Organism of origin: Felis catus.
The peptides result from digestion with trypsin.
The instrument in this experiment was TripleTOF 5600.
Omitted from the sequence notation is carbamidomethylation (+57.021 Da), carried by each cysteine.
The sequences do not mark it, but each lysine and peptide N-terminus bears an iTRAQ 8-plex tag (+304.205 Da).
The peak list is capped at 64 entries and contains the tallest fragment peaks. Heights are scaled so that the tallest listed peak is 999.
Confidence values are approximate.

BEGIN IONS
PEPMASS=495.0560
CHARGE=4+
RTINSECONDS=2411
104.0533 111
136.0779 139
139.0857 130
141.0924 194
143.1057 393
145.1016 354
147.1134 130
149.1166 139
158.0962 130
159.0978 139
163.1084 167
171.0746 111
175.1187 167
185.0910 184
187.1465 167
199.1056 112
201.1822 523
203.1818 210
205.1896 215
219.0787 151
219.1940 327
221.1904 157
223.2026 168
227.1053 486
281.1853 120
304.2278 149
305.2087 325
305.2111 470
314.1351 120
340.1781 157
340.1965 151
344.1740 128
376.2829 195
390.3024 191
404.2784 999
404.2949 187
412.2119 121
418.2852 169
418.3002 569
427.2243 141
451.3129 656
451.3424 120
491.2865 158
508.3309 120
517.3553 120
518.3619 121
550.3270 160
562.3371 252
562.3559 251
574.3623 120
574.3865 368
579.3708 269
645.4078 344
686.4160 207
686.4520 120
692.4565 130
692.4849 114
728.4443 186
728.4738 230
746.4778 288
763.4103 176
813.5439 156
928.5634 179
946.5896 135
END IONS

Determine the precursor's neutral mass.
By the relation M = (m/z − 1.00728) × 4, M is 1976.195 Da.

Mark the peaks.
y1 +K at 451.31, y2 +Q at 579.37, y3 +I at 692.46, b1 +V at 404.28, b2 +L at 517.36, b3 +G at 574.39, b4 +A at 645.41, b5 +T at 746.48, b7 +LS at 946.59, y2-NH3 at 562.36, b5-H2O at 728.47, b7-H2O at 928.56, a1 at 376.28, int. SPE at 314.14, intact tag at 305.21

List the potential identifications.
VLGATLSPELIQK
P(correct): 0.99
Could also be: none found

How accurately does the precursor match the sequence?
The m/z should be 495.0606 in theory, so the error is -9.2 ppm.

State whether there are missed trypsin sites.
No, none.

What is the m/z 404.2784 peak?
You are looking at b1 at m/z 404.2784, which corresponds to the first residue (V), charge 1+.